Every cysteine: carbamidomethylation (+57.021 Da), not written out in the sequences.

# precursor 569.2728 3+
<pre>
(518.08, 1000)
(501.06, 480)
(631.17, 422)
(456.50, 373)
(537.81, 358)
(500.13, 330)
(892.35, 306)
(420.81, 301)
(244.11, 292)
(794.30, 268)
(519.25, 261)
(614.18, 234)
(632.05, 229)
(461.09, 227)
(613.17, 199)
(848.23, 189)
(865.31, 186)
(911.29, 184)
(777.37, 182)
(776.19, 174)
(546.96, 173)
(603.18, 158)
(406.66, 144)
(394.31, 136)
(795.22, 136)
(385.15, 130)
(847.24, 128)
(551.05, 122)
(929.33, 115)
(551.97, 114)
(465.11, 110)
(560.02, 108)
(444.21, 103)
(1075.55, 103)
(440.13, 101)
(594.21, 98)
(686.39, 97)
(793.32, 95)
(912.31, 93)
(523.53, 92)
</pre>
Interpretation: RTDAQN[Ammonia-loss]TAAYIGNGDR 40%; else RTDAQ[Ammonia-loss]NTAAYIGNGDR 15%
Same sequence; the site is what is uncertain.
Measured neutral mass: 1704.797 Da
What each peak is for the first candidate: y4+ = 461.09 | y5+ +G = 518.08 | y6+ +I = 631.17 | y7+ +Y = 794.30 | y8+ +A = 865.31 | b4+ = 444.21 | b8++ = 420.81 | b9++ +A = 456.50 | b10++ +Y = 537.81 | y5-H2O+ = 500.13 | y5-NH3+ = 501.06 | y6-H2O+ = 613.17 | y7-H2O+ = 776.19 | y6-NH3+ or b12-H2O++ = 614.18 | y6+ M+1 = 632.05 | y7+ M+1 = 795.22

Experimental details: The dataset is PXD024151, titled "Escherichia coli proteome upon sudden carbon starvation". Species sampled: Escherichia coli. Cells lysed in urea/SDS with bead beating, reduced, alkylated, S-trap trypsin digestion, C18 desalting; nano reversed-phase C18 LC, 150 min gradient, LTQ Orbitrap Elite data-dependent top-20 CID. Recorded for this sample: material: cells. Proteolysis was carried out with trypsin. Instrument: LTQ Orbitrap Elite; fragmentation: CID. Low-resolution MS/MS; allow 0.5 m/z on fragment masses.